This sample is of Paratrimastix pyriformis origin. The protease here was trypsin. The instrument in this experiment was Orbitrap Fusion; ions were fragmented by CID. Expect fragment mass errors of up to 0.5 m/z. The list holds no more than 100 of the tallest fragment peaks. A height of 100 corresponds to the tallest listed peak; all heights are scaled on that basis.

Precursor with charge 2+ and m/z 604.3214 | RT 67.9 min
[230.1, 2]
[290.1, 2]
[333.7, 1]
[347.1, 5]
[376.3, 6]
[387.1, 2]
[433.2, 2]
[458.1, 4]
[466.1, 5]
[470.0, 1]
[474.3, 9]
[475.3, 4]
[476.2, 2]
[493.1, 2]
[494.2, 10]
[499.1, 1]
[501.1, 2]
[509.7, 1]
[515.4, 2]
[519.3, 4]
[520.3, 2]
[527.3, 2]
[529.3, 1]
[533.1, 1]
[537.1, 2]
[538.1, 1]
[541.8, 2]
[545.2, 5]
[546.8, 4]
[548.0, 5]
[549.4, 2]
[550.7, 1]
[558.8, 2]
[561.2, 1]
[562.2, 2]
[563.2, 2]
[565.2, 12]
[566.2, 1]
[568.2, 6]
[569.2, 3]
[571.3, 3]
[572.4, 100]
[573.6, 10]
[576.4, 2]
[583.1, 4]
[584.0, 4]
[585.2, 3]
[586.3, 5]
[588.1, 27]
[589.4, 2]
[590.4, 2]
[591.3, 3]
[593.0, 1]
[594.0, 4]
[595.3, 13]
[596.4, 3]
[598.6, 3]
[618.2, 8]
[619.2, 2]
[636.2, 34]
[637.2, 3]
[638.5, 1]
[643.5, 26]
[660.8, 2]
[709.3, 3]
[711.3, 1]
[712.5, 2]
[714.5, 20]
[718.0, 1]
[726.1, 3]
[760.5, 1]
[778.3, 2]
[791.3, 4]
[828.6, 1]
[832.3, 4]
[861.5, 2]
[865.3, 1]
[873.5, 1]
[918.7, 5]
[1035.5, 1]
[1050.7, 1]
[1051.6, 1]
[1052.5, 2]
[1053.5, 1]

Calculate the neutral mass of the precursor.
1206.628 Da, calculated as (m/z − 1.00728) × 2.

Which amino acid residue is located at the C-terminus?
It is lysine (K).

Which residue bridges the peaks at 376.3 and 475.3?
The gap equals 99.0 and corresponds to valine (V), which has a residue mass of 99.1.

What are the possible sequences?
C[+57.0215]EGFAAPVK[+229.1629] (prob. 99%)

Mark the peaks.
b2 290.1 | b3 347.1 | y1 376.3 | y2 475.3 | b4 494.2 | b5 565.2 | b5 isotope 566.2 | y3 572.4 | precursor-H2O 2+ 595.3 | b6-H2O 618.2 | b6-H2O isotope 619.2 | b6 636.2 | b6 isotope 637.2 | y4 643.5 | y5 714.5 | b8 832.3 | y6 861.5 | y7 918.7

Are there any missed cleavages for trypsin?
No missed sites.

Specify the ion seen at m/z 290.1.
Ion b2 is the peak at m/z 290.1: the first 2 residues (CE), charge 1+.